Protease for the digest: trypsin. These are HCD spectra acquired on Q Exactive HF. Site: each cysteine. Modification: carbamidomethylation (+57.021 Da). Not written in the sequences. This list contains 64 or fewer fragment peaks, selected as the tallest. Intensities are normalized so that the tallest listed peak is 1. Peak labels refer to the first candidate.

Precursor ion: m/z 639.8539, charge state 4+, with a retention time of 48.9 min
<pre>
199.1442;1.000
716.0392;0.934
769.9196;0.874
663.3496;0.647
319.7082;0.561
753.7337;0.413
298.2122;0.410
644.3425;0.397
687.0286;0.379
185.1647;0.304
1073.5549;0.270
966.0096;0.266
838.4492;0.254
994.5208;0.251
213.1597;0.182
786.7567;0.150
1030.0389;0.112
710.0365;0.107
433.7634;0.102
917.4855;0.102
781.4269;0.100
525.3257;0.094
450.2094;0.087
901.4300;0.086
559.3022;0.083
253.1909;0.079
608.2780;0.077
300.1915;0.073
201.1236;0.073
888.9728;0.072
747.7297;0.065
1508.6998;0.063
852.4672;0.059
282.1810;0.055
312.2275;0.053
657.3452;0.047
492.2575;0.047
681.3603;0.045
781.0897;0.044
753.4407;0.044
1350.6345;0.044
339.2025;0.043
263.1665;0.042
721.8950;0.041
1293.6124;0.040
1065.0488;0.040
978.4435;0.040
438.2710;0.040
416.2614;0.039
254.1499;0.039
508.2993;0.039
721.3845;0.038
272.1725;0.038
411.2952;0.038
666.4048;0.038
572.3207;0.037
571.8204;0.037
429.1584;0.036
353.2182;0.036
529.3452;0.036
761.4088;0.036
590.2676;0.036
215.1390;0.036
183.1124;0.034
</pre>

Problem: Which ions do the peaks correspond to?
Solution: int LS-18 at 183.1124; int VL-28 at 185.1647; b2 at 199.1442; int LS at 201.1236; int VL at 213.1597; y4^2 at 263.1665; y2 at 272.1725; int VLS-18 at 282.1810; b3 at 298.2122; int VLS at 300.1915; int VVL at 312.2275; y5^2 at 319.7082; b4 at 411.2952; y7^2 at 433.7634; y4-17 at 508.2993; y4 at 525.3257; y14^3 at 559.3022; y9^2 at 571.8204; y9^2 13C at 572.3207; y17^3 at 644.3425; y18^3 at 663.3496; y19^3 at 687.0286; y20^3 at 716.0392; y6 at 753.4407; y21^3 at 753.7337; y13-17^2 at 761.4088; y13^2 at 769.9196; b16^2 at 781.4269; y22^3 at 786.7567; y14^2 at 838.4492; y15^2 at 888.9728; y16^2 at 917.4855; y17^2 at 966.0096; y18^2 at 994.5208; y19^2 at 1030.0389; y20^2 at 1073.5549

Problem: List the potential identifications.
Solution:
* VVVLSAGPGTHPIGEFEIDLPRPR, high, 99%

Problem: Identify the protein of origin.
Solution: ABC transporter ATP-binding protein (H16_A2382, Q0K944), residues 210 to 233.

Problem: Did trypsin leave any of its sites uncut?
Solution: Zero missed sites.